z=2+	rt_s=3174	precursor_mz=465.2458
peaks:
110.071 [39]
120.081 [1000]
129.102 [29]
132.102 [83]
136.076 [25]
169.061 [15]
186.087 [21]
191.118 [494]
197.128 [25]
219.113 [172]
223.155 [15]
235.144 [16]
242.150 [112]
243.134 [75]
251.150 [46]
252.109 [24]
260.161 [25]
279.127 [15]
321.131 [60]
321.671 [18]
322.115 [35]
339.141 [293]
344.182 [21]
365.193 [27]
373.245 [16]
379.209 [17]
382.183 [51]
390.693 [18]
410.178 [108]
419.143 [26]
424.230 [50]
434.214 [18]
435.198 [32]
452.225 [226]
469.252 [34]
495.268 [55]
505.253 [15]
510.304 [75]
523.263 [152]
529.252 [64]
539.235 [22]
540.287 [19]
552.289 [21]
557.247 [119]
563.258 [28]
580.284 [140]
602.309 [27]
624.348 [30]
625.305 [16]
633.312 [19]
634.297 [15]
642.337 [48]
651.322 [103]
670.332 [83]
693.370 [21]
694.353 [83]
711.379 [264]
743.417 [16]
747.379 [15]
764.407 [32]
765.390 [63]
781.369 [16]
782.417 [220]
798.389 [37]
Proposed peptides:
1) FASNHIQL - 99%
PTMs: none; Monoisotopic mass: 928.4767 Da; Mass error: +0.4 ppm; Bonds covered: 7 of 7; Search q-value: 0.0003; Taxon: Homo sapiens; Neutral mass: 928.477 Da
Assigned peaks:
mz,ion
110.071,imm. H
120.081,imm. F
132.102,y(1)+
191.118,a(2)+
219.113,b(2)+
223.155,internal HI-CO
242.150,y(2)-H2O+
243.134,y(2)-NH3+
251.150,internal HI
252.109,internal NH
260.161,y(2)+
279.127,b(5)++
321.131,internal SNH-H2O
339.141,internal SNH
365.193,internal NHI
373.245,y(3)+
379.209,internal HIQ
390.693,b(7)-H2O++
410.178,internal ASNH
452.225,internal SNHI
510.304,y(4)+
529.252,a(5)+
539.235,b(5)-H2O+
557.247,b(5)+
624.348,y(5)+
642.337,a(6)+
670.332,b(6)+
693.370,y(6)-H2O+
694.353,y(6)-NH3+
711.379,y(6)+
764.407,y(7)-H2O+
765.390,y(7)-NH3+
781.369,b(7)-NH3+
782.417,y(7)+
798.389,b(7)+

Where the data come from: organism=Homo sapiens. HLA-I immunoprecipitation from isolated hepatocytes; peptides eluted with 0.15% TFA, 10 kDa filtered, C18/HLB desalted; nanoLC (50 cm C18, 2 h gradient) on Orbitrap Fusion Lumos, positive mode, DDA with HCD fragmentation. Recorded for this sample: extract: HLA-I bound peptides (immunoprecipitation). These are peptides measured without any protease digest. Tandem mass spectra were obtained on Orbitrap Fusion Lumos by means of HCD fragmentation.